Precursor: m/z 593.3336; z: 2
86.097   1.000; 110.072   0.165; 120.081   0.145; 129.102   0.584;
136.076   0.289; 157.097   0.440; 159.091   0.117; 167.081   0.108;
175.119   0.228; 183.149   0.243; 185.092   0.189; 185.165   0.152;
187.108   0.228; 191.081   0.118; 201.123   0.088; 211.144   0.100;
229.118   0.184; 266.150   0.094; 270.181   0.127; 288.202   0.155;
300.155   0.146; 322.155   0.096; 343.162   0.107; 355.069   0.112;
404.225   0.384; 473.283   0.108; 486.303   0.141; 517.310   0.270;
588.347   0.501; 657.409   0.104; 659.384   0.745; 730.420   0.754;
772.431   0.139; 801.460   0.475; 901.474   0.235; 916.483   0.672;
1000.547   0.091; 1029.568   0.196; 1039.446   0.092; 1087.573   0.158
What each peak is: 86.097 [imm(L/I)], 129.102 [a2], 157.097 [b2], 175.119 [y1], 201.123 [internal-LD-CO], 229.118 [internal-LD], 270.181 [b3], 300.155 [internal-LDA], 404.225 [y4], 517.310 [y5], 588.347 [y6], 659.384 [y7], 730.420 [y8], 801.460 [y9], 916.483 [y10], 1029.568 [y11]
Peptide call: GVLDAAAALGATR - 99%
Formula: C50H88N16O17; Calculated mass: 1184.6513 Da; Mass error: +1.1 ppm; Matched intensity: 66%; Backbone bonds with an ion: 9 of 12; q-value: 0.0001; Order not shown by the fragments: G1-V2, G10-T12

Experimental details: The sample comes from Methylocystis hydrogenophila. Conditions of this sample: strain: SC2; material: cells. The protease here was trypsin. Instrument for these spectra: Q Exactive.